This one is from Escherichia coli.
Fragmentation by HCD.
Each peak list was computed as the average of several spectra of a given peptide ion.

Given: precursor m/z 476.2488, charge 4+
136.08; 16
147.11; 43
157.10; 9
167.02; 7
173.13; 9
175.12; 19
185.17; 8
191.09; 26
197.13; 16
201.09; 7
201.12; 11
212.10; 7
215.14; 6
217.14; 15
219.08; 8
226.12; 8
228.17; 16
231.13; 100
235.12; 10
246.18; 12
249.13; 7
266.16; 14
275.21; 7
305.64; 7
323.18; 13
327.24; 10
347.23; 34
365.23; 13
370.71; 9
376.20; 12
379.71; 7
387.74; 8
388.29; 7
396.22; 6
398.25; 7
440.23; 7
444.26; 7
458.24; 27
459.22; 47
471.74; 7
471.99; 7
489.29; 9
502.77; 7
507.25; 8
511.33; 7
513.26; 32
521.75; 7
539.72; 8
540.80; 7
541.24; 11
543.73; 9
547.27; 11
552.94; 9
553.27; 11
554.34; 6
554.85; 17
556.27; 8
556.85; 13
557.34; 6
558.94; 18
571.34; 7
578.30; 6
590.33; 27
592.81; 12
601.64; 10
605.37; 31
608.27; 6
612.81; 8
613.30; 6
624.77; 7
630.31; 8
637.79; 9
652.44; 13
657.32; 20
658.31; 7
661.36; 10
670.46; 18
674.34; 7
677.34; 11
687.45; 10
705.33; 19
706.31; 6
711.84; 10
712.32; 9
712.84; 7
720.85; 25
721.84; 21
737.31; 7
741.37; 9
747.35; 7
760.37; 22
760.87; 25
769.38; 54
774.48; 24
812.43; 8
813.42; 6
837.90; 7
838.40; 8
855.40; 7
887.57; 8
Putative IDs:
1) VKHPSEIVNVGDEITVK plus a potassium ion in place of a proton (+37.956 Da), site not determined (confident)
Protein match: Small ribosomal subunit protein bS1 (rpsA, P0AG67)
Species: Escherichia coli
Fragment matches: 147.11 (y1); 228.17 (b2); 246.18 (y2); 266.16 (b5-H2O(2+)); 347.23 (y3); 365.23 (b3); 471.74 (precursor-H2O(4+)); 471.99 (precursor-NH3(4+)); 513.26 (b9-NH3(2+)); 521.75 (b9(2+)); 552.94 (b15(3+)); 553.27 (b15(3+) isotope); 558.94 (y15(3+)); 571.34 (y5-H2O); 601.64 (y16(3+)); 657.32 (b12(2+)); 677.34 (y12(2+)); 711.84 (y13-H2O(2+)); 712.32 (y13-NH3(2+)); 712.84 (b13-H2O(2+)); 720.85 (y13(2+)); 721.84 (b13(2+)); 760.37 (y14-H2O(2+)); 760.87 (y14-NH3(2+)); 769.38 (y14(2+)); 837.90 (y15(2+)); 838.40 (y15(2+) isotope)